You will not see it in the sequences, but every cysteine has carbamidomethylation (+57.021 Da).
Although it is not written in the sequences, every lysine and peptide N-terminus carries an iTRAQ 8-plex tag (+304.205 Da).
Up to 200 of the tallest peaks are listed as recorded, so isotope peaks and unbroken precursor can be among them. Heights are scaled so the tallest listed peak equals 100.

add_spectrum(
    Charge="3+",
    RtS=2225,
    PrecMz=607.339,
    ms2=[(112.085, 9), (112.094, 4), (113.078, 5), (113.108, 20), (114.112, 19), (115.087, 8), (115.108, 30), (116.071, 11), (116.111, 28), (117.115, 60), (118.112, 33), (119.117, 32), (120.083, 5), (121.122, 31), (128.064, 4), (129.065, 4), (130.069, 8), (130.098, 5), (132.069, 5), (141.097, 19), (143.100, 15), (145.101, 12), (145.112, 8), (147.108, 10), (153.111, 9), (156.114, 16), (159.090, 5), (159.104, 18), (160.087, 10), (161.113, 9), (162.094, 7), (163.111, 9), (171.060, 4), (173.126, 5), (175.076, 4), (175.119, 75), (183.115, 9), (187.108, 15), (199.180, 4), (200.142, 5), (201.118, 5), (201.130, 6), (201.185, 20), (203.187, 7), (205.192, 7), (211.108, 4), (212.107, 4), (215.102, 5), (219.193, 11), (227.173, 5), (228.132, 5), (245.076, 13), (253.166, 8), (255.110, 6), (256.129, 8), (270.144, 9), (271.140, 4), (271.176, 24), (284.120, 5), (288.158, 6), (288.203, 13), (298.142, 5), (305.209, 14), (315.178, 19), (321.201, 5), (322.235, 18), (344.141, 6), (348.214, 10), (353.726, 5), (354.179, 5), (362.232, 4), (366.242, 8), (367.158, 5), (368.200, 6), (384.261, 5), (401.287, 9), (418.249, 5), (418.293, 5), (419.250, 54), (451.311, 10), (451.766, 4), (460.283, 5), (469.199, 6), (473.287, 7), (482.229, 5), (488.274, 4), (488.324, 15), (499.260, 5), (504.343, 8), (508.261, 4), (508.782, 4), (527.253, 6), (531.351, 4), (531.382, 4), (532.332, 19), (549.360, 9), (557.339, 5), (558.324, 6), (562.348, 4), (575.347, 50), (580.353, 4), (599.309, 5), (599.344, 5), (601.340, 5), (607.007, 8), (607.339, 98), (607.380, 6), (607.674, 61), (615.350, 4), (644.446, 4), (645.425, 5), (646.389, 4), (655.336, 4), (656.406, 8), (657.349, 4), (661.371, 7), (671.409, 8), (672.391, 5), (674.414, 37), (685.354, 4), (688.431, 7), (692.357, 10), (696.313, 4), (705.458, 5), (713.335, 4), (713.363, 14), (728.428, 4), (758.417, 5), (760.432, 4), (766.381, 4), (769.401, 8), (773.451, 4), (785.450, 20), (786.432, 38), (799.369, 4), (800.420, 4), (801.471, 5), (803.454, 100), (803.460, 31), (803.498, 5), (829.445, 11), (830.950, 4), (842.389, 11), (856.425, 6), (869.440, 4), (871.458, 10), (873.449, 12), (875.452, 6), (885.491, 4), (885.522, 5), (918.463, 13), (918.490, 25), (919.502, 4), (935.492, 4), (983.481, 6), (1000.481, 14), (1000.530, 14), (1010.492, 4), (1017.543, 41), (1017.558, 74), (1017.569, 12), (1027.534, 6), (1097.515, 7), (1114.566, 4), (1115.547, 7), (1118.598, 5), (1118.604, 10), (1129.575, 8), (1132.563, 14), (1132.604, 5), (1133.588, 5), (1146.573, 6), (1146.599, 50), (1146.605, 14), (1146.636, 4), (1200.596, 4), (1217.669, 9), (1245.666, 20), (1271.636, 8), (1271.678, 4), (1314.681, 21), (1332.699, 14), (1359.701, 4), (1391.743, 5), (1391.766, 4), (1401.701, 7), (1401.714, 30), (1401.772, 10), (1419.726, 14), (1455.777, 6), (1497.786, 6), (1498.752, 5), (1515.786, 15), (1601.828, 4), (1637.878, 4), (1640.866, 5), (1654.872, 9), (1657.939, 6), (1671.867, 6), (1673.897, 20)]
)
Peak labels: 112.085 -> imm. R-NH3 | 113.108 -> reporter | 114.112 -> reporter | 115.108 -> reporter | 116.111 -> reporter | 117.115 -> reporter | 118.112 -> reporter | 119.117 -> reporter | 121.122 -> reporter | 175.119 -> y1 | 187.108 -> int. VS | 199.180 -> int. LL-CO | 215.102 -> int. DV | 227.173 -> int. LL | 245.076 -> int. DE | 271.176 -> y2-NH3 | 288.203 -> y2 | 305.209 -> cleaved tag | 344.141 -> int. VDE | 384.261 -> y3-NH3 | 401.287 -> y3 | 419.250 -> b1 | 451.766 -> b5^2+ | 488.324 -> y4 | 504.343 -> a2 | 532.332 -> b2 | 557.339 -> y5-H2O | 558.324 -> y5-NH3 | 575.347 -> y5 | 601.340 -> precursor-H2O^3+ | 607.339 -> precursor^3+ | 607.674 -> precursor^3+ 13C | 656.406 -> y6-H2O | 671.409 -> b3-NH3 | 674.414 -> y6 | 688.431 -> b3 | 785.450 -> b4-H2O | 786.432 -> b4-NH3 | 803.460 -> b4 | 885.491 -> b5-NH3 | 918.490 -> y8 | 1000.530 -> b6-NH3 | 1017.558 -> b6 | 1114.566 -> y10-H2O | 1115.547 -> y10-NH3 | 1118.604 -> a7 | 1129.575 -> b7-NH3 | 1132.563 -> y10 | 1146.605 -> b7 | 1217.669 -> a8 | 1245.666 -> b8 | 1271.636 -> y11-NH3 | 1314.681 -> b9-H2O | 1332.699 -> b9 | 1391.743 -> a10 | 1401.714 -> b10-H2O | 1401.772 -> y12 | 1419.726 -> b10 | 1515.786 -> b11-NH3
Putative IDs:
* NLRDVDEVSSLLR, probability 99%
Mods: only the fixed ones
Formula: C70[13C]7H134N23[15N]O26
Monoisotopic mass: 1819.0106 Da
Explained intensity: 52%
Bonds covered: 12 of 12

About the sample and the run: The sample is from Mus musculus. Sample conditions: material: cultured fibroblast cells; time: 24 h treatment; medium: DMEM with 10% fetal bovine serum; mixed in run: normal NIH-3T3 and Ras-transformed NIH-3T3 cells treated with vehicle (DMSO), geldanamycin, PU-H71 or pochoxime A. Proteolysis was carried out with trypsin. Instrument = TripleTOF 5600.